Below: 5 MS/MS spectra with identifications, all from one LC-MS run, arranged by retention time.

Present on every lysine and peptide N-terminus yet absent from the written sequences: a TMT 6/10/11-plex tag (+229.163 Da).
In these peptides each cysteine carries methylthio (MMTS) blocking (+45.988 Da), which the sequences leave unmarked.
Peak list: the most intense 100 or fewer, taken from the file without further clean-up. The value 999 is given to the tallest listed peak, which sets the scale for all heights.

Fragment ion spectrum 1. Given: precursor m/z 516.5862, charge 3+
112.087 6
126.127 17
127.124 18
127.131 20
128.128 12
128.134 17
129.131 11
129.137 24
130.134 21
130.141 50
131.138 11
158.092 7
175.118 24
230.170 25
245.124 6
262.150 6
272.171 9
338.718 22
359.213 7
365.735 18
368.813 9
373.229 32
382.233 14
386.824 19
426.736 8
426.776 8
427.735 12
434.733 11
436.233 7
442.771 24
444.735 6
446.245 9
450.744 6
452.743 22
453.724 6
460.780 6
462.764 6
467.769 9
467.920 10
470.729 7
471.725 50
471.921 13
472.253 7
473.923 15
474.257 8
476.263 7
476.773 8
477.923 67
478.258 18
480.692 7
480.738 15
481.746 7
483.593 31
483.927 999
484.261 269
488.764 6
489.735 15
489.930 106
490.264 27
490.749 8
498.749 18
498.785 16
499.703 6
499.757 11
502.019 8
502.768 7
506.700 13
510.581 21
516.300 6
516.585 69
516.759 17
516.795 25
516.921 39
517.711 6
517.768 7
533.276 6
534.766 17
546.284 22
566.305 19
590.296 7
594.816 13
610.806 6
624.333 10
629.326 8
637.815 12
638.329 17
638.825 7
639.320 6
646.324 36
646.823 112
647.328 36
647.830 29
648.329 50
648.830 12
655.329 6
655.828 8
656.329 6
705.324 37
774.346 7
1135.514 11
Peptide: ESSGDS(ph)KGSR (95%)
Mods: phosphorylation on S6
Monoisotopic mass: 1546.7394 Da
Share of listed intensity explained: 63%
Cleavages seen: 8 of 9
Taxon: Mus musculus
Assignments:
112.087  imm(R-NH3)
126.127  tag reporter
127.124  tag reporter
127.131  tag reporter
128.128  tag reporter
128.134  tag reporter
129.131  tag reporter
129.137  tag reporter
130.134  tag reporter
130.141  tag reporter
131.138  tag reporter
158.092  y(1)-NH3
175.118  y(1)
230.170  intact tag
245.124  y(2)-NH3
262.150  y(2)
338.718  y(4)²⁺
359.213  b(1)
373.229  y(5)-H3PO4²⁺
446.245  b(2)
470.729  y(6)-H2O²⁺
483.927  p-H3PO4³⁺
484.261  p-H3PO4³⁺+i
502.768  y(8)-H3PO4²⁺
510.581  p-H2O³⁺
516.585  p³⁺
516.921  p³⁺+i
533.276  b(3)
546.284  y(9)-H3PO4²⁺
566.305  b(7)-H3PO4²⁺
590.296  b(4)
594.816  b(8)-H3PO4²⁺
638.329  b(9)-H3PO4²⁺
705.324  b(5)
774.346  b(6)-H3PO4

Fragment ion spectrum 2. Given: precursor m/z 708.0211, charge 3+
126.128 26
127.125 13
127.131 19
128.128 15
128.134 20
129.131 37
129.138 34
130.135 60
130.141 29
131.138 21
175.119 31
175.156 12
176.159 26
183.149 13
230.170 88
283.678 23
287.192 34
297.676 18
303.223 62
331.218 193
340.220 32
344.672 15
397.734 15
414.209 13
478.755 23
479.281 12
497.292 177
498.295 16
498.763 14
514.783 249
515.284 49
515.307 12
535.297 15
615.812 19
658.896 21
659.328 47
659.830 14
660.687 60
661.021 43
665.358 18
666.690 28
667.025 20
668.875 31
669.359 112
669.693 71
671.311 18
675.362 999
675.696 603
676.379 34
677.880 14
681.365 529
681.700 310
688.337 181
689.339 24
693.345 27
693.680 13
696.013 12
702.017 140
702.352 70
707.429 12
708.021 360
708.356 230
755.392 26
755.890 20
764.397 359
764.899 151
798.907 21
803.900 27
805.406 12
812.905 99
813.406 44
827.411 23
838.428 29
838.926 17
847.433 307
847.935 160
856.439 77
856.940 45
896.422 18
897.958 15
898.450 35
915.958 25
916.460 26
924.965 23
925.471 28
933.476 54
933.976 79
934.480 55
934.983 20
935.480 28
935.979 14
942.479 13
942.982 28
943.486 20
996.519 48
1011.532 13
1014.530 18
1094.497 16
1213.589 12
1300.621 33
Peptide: TPS(ph)PISSDLARPGAGSSGR (99%)
Mods: phosphorylation on S3
Monoisotopic mass: 2121.0419 Da
Share of listed intensity explained: 69%
Cleavages seen: 7 of 18
Taxon: Mus musculus
Assignments:
126.128  tag reporter
127.125  tag reporter
127.131  tag reporter
128.128  tag reporter
128.134  tag reporter
129.131  tag reporter
129.138  tag reporter
130.135  tag reporter
130.141  tag reporter
131.138  tag reporter
175.119  y(1)
230.170  intact tag
303.223  a(1)
331.218  b(1)
344.672  y(8)²⁺
414.209  y(9)-NH3²⁺
497.292  b(3)-H3PO4
498.295  b(3)-H3PO4+i
514.783  y(11)²⁺
515.284  y(11)²⁺+i
615.812  y(13)²⁺
659.328  y(14)²⁺
659.830  y(14)²⁺+i
668.875  b(11)-H3PO4²⁺
671.311  y(8)-NH3
675.362  p-H3PO4³⁺
675.696  p-H3PO4³⁺+i
688.337  y(8)
689.339  y(8)+i
702.017  p-H2O³⁺
702.352  p-H2O³⁺+i
708.021  p³⁺
708.356  p³⁺+i
755.392  y(16)-H2O²⁺
755.890  y(16)-H2O²⁺+i
764.397  y(16)²⁺
764.899  y(16)²⁺+i
798.907  y(17)-H3PO4²⁺
805.406  b(5)
827.411  y(9)-NH3
847.433  y(18)-H3PO4²⁺
847.935  y(18)-H3PO4²⁺+i
896.422  y(18)²⁺
898.450  y(10)-NH3
996.519  b(8)-H3PO4
1011.532  y(11)-NH3
1094.497  b(8)
1213.589  y(13)-NH3
1300.621  y(14)-NH3

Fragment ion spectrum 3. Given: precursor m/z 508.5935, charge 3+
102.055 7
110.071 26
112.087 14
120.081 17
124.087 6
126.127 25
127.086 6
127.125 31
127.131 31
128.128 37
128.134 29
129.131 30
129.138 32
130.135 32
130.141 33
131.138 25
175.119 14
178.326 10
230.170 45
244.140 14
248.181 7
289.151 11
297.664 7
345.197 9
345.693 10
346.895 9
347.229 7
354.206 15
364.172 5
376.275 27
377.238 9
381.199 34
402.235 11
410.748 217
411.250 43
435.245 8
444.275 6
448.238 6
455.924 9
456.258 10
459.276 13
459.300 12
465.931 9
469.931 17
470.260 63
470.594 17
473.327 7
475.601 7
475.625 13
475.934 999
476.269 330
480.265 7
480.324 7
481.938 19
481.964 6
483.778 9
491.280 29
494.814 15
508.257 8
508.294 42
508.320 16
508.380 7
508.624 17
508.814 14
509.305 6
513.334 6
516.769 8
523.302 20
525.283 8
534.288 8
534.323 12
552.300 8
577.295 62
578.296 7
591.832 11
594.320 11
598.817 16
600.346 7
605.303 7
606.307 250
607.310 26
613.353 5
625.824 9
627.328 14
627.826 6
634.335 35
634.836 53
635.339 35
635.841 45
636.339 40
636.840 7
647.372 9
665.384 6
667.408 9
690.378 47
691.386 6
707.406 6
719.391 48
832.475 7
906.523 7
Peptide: FNDILGRHS(ph)R (99%)
Mods: phosphorylation on S9
Monoisotopic mass: 1522.7609 Da
Share of listed intensity explained: 72%
Cleavages seen: 8 of 9
Taxon: Mus musculus
Assignments:
110.071  imm(H)
112.087  imm(R-NH3)
120.081  imm(F)
126.127  tag reporter
127.125  tag reporter
127.131  tag reporter
128.128  tag reporter
128.134  tag reporter
129.131  tag reporter
129.138  tag reporter
130.135  tag reporter
130.141  tag reporter
131.138  tag reporter
175.119  y(1)
230.170  intact tag
244.140  y(2)-H3PO4
297.664  y(5)-H3PO4²⁺
354.206  y(6)-H3PO4²⁺
377.238  b(1)
381.199  y(3)-H3PO4
410.748  y(7)-H3PO4²⁺
411.250  y(7)-H3PO4²⁺+i
475.934  p-H3PO4³⁺
476.269  p-H3PO4³⁺+i
491.280  b(2)
523.302  b(7)²⁺
525.283  y(9)-H3PO4²⁺
591.832  b(8)²⁺
594.320  y(5)-H3PO4
606.307  b(3)
607.310  b(3)+i
707.406  y(6)-H3PO4
719.391  b(4)
832.475  b(5)

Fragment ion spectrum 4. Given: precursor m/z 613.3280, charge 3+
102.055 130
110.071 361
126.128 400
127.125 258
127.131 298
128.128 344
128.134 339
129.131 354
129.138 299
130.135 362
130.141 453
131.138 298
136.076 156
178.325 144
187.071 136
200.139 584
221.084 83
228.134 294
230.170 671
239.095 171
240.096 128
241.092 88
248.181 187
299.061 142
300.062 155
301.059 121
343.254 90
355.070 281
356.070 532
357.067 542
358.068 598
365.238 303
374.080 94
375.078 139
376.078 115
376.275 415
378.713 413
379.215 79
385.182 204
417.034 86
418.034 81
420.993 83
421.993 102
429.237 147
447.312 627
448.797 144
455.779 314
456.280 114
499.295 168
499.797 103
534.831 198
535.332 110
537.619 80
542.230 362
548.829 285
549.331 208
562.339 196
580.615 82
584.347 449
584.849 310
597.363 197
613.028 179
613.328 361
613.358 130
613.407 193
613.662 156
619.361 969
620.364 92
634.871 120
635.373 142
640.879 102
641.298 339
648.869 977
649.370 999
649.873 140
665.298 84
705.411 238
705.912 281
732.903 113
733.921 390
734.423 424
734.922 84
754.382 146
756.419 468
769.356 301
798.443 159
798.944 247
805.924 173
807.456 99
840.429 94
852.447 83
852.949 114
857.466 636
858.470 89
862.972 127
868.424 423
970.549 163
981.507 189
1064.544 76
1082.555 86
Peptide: NICYVITHGDAK (99%)
Mods: only the fixed ones
Monoisotopic mass: 1836.9632 Da
Share of listed intensity explained: 42%
Cleavages seen: 8 of 11
Assignments:
110.071  imm(H)
126.128  tag reporter
127.125  tag reporter
127.131  tag reporter
128.128  tag reporter
128.134  tag reporter
129.131  tag reporter
129.138  tag reporter
130.135  tag reporter
130.141  tag reporter
131.138  tag reporter
136.076  imm(Y)
230.170  intact tag
376.275  y(1)
378.713  y(5)²⁺
379.215  y(5)²⁺+i
429.237  y(6)²⁺
447.312  y(2)
562.339  y(3)
613.328  p³⁺
613.662  p³⁺+i
619.361  y(4)
620.364  y(4)+i
756.419  y(5)
769.356  b(4)
840.429  a(5)
857.466  y(6)
858.470  y(6)+i
868.424  b(5)
970.549  y(7)
981.507  b(6)
1064.544  b(7)-H2O
1082.555  b(7)

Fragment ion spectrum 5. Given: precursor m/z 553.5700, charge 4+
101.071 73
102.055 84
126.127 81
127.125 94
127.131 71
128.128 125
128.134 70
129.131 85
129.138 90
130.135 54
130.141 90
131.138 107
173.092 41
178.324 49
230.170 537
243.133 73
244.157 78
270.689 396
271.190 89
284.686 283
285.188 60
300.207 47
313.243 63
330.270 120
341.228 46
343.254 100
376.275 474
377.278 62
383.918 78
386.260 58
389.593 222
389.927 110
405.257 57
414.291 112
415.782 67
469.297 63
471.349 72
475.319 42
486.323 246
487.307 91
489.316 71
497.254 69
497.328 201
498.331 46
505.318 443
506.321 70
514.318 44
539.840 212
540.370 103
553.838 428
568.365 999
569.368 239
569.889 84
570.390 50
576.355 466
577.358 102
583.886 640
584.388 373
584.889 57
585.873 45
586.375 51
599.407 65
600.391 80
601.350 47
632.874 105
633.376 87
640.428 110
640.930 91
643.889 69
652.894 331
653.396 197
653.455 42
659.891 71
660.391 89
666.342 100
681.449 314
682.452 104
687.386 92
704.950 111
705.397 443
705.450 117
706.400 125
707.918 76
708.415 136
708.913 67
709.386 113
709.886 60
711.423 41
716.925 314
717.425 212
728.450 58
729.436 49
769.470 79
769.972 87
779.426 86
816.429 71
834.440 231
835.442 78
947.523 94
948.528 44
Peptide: LAT(ph)ALQKLEEAEK (99%)
Mods: phosphorylation on T3
Monoisotopic mass: 2210.2532 Da
Share of listed intensity explained: 75%
Cleavages seen: 11 of 12
Assignments:
101.071  imm(Q)
102.055  imm(E)
126.127  tag reporter
127.125  tag reporter
127.131  tag reporter
128.128  tag reporter
128.134  tag reporter
129.131  tag reporter
129.138  tag reporter
130.135  tag reporter
130.141  tag reporter
131.138  tag reporter
230.170  intact tag
243.133  int LE
244.157  y(2)-H2O²⁺
343.254  b(1)
376.275  y(1)
377.278  y(1)+i
414.291  b(2)
471.349  int KL
486.323  int QK
487.307  y(2)-H2O
497.328  b(3)-H3PO4
498.331  b(3)-H3PO4+i
505.318  y(2)
506.321  y(2)+i
568.365  b(4)-H3PO4
569.368  b(4)-H3PO4+i
576.355  y(3)
577.358  y(3)+i
583.886  b(7)-H3PO4²⁺
584.388  b(7)-H3PO4²⁺+i
584.889  b(7)-H3PO4²⁺+2i
599.407  int LQK
600.391  int KLE
632.874  b(7)²⁺
633.376  b(7)²⁺+i
640.428  b(8)-H3PO4²⁺
640.930  b(8)-H3PO4²⁺+i
643.889  y(7)-H2O²⁺
652.894  y(7)²⁺
653.396  y(7)²⁺+i
666.342  b(4)
681.449  b(5)-H3PO4
682.452  b(5)-H3PO4+i
687.386  y(4)-H2O
704.950  b(9)-H3PO4²⁺
705.397  y(4)
705.450  b(9)-H3PO4²⁺+i
706.400  y(4)+i
707.918  y(8)-H2O²⁺
708.415  y(8)-NH3²⁺
708.913  y(8)-NH3²⁺+i
716.925  y(8)²⁺
717.425  y(8)²⁺+i
728.450  int QKLE
729.436  int KLEE
769.470  b(10)-H3PO4²⁺
769.972  b(10)-H3PO4²⁺+i
779.426  b(5)
816.429  y(5)-H2O
834.440  y(5)
835.442  y(5)+i
947.523  y(6)
948.528  y(6)+i

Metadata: This sample is of Mus musculus origin. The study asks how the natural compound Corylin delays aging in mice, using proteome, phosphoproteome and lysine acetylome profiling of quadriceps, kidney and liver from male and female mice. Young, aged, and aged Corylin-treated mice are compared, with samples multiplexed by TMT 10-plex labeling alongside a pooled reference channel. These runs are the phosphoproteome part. The sample: strain: C57BL/6J; material: quadriceps muscle; extract: TiO2 phosphopeptide enrichment (acetyl-lysine flow-through); sex: female; mixed groups: young, aged, aged + Corylin, pooled reference. Proteins were cut into peptides with trypsin. Mass spectrometer: Orbitrap Fusion Lumos.